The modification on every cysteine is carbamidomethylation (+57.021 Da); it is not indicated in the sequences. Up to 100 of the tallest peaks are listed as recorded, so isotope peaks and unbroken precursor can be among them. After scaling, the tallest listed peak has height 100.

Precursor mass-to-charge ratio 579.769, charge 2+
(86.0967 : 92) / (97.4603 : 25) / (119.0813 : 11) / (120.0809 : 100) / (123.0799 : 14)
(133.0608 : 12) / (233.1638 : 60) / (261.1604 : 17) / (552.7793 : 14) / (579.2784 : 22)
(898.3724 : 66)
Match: LFSFDDTEGK, 60%; alternatively something else, 40%
Peak labels:
| m/z | ion |
|---|---|
| 86.0967 | imm. L/I |
| 120.0809 | imm. F |
| 233.1638 | a2 |
| 261.1604 | b2 |
| 898.3724 | y8 |

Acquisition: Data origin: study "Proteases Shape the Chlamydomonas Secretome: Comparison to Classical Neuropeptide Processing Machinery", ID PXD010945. The sample originates from Chlamydomonas reinhardtii. The sample: material: soluble secretome of mating gametes; extract: SDS-PAGE gel slice, tryptic digest. The protease here was trypsin. Note that the instrument was Orbitrap Fusion.